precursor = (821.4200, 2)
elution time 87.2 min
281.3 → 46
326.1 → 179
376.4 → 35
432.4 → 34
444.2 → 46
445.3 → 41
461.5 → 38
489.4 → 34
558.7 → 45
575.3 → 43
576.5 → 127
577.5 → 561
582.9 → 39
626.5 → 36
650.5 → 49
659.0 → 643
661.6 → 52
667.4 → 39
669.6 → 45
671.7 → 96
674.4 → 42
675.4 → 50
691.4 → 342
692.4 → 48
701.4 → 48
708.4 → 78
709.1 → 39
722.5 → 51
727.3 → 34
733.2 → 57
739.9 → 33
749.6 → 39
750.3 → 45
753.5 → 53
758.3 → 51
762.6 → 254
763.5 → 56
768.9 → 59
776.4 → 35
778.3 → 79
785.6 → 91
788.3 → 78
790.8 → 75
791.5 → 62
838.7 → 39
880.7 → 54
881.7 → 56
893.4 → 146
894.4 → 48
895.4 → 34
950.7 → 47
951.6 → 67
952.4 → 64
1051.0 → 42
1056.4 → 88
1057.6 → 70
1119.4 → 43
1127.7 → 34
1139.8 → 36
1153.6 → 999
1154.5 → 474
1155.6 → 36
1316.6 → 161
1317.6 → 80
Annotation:
432.4 y4
576.5 y6 +GS
691.4 y7 +N(deam)
762.6 y8 +A
893.4 y9 +M
1056.4 y10 +Y
1153.6 y11 +P
577.5 y11++
1316.6 y12 +Y
659.0 y12++
708.4 y13++ +V
326.1 b3 +LLV
489.4 b4 +Y
749.6 b6 +PY
951.6 b8 +MA
674.4 y7-NH3
692.4 y7 iso1
763.5 y8 iso1
894.4 y9 iso1
1057.6 y10 iso1
1154.5 y11 iso1
1317.6 y12 iso1
Shortlist:
#1 LLVYPYMAN(deam)GSVASR (high)
Molecular formula: C74H116N18O22S; Calculated mass: 1640.8232 Da; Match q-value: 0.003; Observed mass: 1640.825 Da; Order not shown by the fragments: G10-S11, V12-R15

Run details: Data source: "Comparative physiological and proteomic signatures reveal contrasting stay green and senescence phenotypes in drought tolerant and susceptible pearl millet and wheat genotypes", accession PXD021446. The study covers Triticum aestivum and [Pennisetum] glaucum subsp. monodii. Comparative physiological and proteomic study of drought stress responses in drought-tolerant and susceptible genotypes of pearl millet (843-22B, ICTP8203) and wheat (White Fife, TRI 5630). Roots, leaves and seeds were collected from well-watered control and drought-stressed plants with four biological replicates per condition to define stay-green and senescence proteome signatures. Sample details: extract: total protein, SDS-PAGE pre-fractionated, in-gel tryptic digest. Proteolysis: trypsin. Acquired on LTQ Orbitrap Elite with CID. Fragments were measured at unit resolution, so match them within 0.5 m/z.